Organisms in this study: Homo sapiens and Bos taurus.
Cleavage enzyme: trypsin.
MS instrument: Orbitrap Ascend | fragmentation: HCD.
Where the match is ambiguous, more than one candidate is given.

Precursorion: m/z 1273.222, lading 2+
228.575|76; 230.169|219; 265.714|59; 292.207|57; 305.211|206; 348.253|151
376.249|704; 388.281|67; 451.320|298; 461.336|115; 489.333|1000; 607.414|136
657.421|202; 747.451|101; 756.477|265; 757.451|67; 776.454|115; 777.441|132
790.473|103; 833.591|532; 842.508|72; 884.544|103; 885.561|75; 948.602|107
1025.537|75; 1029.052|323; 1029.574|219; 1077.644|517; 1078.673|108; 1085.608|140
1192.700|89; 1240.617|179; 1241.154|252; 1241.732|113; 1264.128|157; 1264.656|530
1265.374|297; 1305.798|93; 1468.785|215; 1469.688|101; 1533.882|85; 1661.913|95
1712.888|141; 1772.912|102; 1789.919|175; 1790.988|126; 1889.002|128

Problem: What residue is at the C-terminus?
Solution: Lysine [K].

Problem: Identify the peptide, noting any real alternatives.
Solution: [TMTpro]-ALPAVQQNNLDEDLIRK[TMTpro] [very high]

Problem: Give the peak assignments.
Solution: 451.320 y1; 607.414 y2; 833.591 y4; 948.602 y5; 1077.644 y6; 1192.700 y7; 1533.882 y10; 1661.913 y11; 1889.002 y13; 1029.052 y15++; 1085.608 y16++; 376.249 b1; 489.333 b2; 657.421 b4; 756.477 b5; 884.544 b6; 1468.785 b11; 1712.888 b13; 1772.912 y12-NH3; 348.253 a1; 461.336 a2; 305.211 tag ion

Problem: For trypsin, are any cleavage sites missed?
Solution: It contains 1, located after R16.

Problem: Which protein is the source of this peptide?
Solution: Ubiquitin-like modifier-activating enzyme 1 (UBA1, P22314, Homo sapiens), residues 369 to 385.

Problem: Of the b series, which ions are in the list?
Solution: b1, b2, b4, b5, b6, b11 and b13.

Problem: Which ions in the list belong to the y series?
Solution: y1, y2, y4, y5, y6, y7, y10, y11, y13, y15 and y16.